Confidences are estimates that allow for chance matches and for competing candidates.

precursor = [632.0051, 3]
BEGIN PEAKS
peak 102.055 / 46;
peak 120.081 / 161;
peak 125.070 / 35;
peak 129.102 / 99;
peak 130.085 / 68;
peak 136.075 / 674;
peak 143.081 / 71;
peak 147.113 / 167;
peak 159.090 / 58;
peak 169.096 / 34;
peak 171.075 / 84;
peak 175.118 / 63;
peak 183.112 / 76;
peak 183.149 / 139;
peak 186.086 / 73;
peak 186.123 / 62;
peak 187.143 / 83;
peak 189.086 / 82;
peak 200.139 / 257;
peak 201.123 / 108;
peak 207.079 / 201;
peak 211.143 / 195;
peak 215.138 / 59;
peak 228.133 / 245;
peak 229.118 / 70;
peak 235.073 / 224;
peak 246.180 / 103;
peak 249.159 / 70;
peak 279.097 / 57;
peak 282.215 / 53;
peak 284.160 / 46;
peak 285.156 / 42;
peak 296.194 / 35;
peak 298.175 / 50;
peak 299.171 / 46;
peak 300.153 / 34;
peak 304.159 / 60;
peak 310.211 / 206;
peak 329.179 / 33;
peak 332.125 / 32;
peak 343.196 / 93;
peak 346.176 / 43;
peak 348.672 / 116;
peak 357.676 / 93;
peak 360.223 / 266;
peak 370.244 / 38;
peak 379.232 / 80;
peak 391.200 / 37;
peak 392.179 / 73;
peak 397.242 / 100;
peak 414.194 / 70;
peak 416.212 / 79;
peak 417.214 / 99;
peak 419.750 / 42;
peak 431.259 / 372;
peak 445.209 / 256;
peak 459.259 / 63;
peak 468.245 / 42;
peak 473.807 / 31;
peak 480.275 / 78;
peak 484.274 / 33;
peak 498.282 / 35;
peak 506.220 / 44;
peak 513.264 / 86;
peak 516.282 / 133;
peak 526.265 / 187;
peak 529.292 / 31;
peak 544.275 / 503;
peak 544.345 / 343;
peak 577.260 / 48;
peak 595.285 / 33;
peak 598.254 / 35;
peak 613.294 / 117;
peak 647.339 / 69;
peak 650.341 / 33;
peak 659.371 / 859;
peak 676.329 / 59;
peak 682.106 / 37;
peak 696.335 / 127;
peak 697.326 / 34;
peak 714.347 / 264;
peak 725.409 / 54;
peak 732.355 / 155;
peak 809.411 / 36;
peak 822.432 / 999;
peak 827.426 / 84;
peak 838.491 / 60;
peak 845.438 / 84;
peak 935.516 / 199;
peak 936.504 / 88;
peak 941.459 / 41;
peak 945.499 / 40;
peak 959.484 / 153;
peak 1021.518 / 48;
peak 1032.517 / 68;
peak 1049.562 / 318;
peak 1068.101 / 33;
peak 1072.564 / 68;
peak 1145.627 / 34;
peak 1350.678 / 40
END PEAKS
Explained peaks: 129.102 (y1-H2O), 130.085 (y1-NH3), 136.075 (imm(Y)), 147.113 (y1), 171.075 (b2-CH4SO), 183.149 (int PL-CO), 186.086 (int AN), 187.143 (int TL-CO), 189.086 (int ST), 200.139 (int LN-CO), 201.123 (int DI-CO), 207.079 (a2), 211.143 (int PL), 215.138 (int TL), 228.133 (int LN), 229.118 (int DI), 235.073 (b2), 246.180 (y2), 279.097 (int YD), 285.156 (int ANV), 298.175 (int SPL), 299.171 (int IAN), 300.153 (int DIA), 310.211 (int PLV), 329.179 (int TLN), 332.125 (b3), 343.196 (y3-NH3), 360.223 (y3), 392.179 (int LYD), 397.242 (int SPLV), 414.194 (int DIAN), 416.212 (int STLN), 417.214 (a4), 431.259 (y4), 445.209 (b4), 459.259 (y8-H2O^2), 506.220 (int NLYD), 516.282 (y9-H2O^2), 526.265 (b5-H2O), 544.275 (b5), 544.345 (y5), 613.294 (b6-H2O), 659.371 (y6), 714.347 (b7-H2O), 732.355 (b7), 822.432 (y7), 827.426 (b8-H2O), 845.438 (b8), 935.516 (y8), 941.459 (b9-H2O), 959.484 (b9), 1049.562 (y9), 1072.564 (b10), 1145.627 (y10-NH3)
Best match: M(+15.99)SPLVSTLNLYDIANVK (99%)
Molecular formula: C84H140N20O27S
Backbone bonds with an ion: 14 of 16
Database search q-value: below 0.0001
Precursor neutral mass: 1892.993 Da
Order taken from the database: M1-S2, S6-T7

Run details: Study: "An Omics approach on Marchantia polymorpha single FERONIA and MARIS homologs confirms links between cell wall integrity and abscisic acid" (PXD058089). Derived from Marchantia polymorpha. The peptides result from digestion with trypsin. The spectra come from Q Exactive Plus, and fragmentation was by HCD.